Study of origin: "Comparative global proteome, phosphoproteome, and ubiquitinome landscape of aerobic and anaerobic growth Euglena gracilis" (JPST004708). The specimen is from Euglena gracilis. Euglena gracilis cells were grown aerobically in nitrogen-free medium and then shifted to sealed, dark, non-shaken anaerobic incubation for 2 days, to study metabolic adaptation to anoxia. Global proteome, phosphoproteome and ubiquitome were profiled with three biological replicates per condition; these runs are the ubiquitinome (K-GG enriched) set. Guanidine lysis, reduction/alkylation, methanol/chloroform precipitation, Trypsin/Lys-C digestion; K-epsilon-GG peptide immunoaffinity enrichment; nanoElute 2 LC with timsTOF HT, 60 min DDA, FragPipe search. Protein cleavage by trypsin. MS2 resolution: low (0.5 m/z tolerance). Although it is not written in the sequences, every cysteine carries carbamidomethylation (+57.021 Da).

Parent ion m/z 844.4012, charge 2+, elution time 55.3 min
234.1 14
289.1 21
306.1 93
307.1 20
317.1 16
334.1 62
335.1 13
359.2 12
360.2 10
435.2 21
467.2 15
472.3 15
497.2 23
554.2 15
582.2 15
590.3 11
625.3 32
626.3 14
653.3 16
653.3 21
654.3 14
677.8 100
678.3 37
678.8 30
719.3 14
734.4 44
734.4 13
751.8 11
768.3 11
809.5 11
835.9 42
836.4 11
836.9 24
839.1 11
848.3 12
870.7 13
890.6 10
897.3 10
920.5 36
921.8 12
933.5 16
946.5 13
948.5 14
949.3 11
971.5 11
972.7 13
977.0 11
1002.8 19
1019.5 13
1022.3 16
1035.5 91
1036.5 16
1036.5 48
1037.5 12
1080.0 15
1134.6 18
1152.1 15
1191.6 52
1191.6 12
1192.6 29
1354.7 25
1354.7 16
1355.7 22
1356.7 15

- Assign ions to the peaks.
  306.1 -> a2, 334.1 -> b2, 359.2 -> y3, 472.3 -> y4, 497.2 -> b3, 554.2 -> b4, 625.3 -> a5, 653.3 -> b5, 677.8 -> y11++, 734.4 -> y6, 768.3 -> b6, 835.9 -> precursor-H2O++, 920.5 -> y7, 1035.5 -> y8, 1036.5 -> y8 isotope, 1134.6 -> y9, 1191.6 -> y10, 1354.7 -> y11

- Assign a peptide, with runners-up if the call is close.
  WFYGVDWDM(ox)LLAR (confidence 0.99)

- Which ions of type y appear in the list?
  y3, y4, y6, y7, y8, y9, y10 and y11.

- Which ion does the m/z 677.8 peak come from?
  m/z 677.8: y11++, the last 11 residues (YGVDWDMLLAR), charge 2+.

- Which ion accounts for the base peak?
  The signal at m/z 677.8 is annotated y11++: the last 11 residues (YGVDWDMLLAR), charge 2+.